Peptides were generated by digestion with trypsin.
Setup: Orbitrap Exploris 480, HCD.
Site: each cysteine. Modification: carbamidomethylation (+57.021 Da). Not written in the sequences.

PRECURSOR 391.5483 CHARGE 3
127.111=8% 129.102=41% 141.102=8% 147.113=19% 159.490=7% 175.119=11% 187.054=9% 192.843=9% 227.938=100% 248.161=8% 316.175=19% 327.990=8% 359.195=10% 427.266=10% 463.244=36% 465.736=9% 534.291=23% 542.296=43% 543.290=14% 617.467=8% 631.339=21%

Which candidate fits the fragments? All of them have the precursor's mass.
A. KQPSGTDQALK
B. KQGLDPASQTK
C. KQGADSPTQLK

B (KQGLDPASQTK).

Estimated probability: 99%
Identified fragments: b5 542.296, y1-H2O 129.102, y4 463.244, y5 534.291, y6 631.339, y1 147.113, y6^2 316.175, b4 427.266, y3-NH3 359.195, y2 248.161